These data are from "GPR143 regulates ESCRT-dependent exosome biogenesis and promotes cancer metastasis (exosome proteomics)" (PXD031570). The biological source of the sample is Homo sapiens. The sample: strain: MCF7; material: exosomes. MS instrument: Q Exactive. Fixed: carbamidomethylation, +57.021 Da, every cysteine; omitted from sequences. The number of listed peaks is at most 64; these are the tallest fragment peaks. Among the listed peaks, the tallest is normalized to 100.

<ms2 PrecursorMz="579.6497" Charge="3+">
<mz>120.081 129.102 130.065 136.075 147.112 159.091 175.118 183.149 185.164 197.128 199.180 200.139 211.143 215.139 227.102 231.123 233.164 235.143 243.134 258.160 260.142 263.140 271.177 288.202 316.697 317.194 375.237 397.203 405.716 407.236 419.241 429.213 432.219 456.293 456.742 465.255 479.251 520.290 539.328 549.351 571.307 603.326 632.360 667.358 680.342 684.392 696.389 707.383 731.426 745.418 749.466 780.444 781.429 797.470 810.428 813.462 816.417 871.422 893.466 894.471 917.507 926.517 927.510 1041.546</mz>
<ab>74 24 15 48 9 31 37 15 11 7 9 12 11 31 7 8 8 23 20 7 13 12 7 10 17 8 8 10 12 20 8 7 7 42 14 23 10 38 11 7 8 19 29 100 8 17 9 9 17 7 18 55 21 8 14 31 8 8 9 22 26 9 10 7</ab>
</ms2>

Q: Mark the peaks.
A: y1 175.118; y2 288.202; y3 419.241; y4 520.290; y5 667.358; y6 780.444; y7 927.510; y8 1041.546; b5 549.351; b6 696.389; b7 810.428; b7++ 405.716; b8++ 479.251; y2-NH3 271.177; b7-NH3++ 397.203; imm(F) 120.081

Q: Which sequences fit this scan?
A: KHAVLM(+15.99)NFLFTMLR - 99%

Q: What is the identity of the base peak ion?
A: Identity of m/z 667.358: y5 - the last 5 residues (FTMLR), charge 1+.